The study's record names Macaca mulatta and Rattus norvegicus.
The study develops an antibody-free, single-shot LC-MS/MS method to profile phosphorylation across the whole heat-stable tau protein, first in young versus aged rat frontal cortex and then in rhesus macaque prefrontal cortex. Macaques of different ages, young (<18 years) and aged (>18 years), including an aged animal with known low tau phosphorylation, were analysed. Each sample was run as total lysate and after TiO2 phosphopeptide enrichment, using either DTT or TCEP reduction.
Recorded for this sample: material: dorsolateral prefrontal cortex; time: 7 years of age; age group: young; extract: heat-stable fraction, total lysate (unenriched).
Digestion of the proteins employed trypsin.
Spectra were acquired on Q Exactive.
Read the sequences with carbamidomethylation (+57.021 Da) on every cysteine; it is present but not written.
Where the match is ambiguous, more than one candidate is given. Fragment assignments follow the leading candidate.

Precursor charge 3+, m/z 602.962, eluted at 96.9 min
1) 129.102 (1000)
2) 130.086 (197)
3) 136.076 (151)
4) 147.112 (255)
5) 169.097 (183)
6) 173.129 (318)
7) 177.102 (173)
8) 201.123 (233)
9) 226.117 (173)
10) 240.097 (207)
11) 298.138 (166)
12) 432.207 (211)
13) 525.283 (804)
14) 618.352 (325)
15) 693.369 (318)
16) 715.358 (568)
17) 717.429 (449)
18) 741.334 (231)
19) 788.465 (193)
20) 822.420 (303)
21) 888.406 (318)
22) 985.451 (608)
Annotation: {"147.112": "y1", "741.334": "y6", "888.406": "y7", "985.451": "y8", "525.283": "b5", "693.369": "b7", "822.420": "b8", "129.102": "y1-18", "130.086": "y1-17", "169.097": "int PA", "298.138": "int PAE", "136.076": "Imm-Y"}
Possible sequences:
- KPAPMPAEPFDNTTYK: 90%
Formula: C82H123N19O25S
Calculated mass: 1805.8658 Da
Protein match: NADH dehydrogenase [ubiquinone] flavoprotein 3, mitochondrial (NDUFV3, A0A5K1VE24)
Protein positions: 57-72
Protein's organism: Macaca mulatta
Observed mass: 1805.864 Da